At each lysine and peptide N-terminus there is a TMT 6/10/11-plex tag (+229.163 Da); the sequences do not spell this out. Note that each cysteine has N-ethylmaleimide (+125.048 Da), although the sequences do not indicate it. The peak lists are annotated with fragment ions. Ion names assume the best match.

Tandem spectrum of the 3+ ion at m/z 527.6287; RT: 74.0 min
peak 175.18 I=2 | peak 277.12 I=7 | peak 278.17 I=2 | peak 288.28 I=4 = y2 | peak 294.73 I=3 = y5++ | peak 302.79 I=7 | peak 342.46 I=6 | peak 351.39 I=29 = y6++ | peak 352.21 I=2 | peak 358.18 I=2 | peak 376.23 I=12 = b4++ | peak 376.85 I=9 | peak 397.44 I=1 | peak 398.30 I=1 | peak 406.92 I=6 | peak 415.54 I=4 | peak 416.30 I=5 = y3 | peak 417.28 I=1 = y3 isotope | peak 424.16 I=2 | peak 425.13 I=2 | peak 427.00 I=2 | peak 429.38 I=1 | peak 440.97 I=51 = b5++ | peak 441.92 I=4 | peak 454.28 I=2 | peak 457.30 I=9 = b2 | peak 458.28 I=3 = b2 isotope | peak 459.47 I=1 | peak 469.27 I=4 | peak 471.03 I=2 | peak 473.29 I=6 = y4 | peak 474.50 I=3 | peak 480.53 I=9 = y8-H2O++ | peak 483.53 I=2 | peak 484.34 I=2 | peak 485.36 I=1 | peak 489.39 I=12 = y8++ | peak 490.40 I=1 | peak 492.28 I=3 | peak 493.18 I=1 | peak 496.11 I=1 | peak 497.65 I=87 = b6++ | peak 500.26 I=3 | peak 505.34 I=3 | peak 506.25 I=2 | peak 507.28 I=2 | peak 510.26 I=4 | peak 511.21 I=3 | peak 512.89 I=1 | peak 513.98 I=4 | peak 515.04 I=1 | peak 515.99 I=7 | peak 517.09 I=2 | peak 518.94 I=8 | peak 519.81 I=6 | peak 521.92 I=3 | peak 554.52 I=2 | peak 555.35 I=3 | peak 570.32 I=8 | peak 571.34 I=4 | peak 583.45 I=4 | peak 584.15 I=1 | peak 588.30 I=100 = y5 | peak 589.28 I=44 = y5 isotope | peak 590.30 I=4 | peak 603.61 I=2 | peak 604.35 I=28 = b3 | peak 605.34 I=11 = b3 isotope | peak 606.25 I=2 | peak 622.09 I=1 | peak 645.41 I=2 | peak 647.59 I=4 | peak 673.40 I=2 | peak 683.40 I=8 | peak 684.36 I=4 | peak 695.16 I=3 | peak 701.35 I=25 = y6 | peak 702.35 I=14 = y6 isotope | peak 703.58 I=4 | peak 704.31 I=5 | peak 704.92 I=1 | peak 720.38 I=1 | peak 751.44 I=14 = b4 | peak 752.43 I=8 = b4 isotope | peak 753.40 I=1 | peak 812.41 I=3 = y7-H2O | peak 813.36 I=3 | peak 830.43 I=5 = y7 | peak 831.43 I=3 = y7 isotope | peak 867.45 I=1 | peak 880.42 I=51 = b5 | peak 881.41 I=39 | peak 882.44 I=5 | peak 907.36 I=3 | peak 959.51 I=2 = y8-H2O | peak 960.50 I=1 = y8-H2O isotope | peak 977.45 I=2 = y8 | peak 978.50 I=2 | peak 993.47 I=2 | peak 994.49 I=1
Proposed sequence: QVFFELN[+0.9840]GQLR
Chance of being right: 90%
Other contenders: none in contention
Modifications: deamidation on N7
Calculated mass: 1579.8561 Da
Matched intensity: 68%
Backbone bonds with an ion: 8 of 10
Observed mass: 1579.864 Da

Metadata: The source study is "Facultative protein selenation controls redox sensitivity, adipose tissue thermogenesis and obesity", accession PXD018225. Sampled organism(s): Mus musculus. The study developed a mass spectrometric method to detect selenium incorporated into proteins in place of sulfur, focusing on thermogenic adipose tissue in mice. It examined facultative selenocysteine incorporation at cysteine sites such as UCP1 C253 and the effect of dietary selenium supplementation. Protease: trypsin. Spectra were recorded on LTQ Orbitrap Velos using CID fragmentation. Fragment tolerance: 0.5 m/z.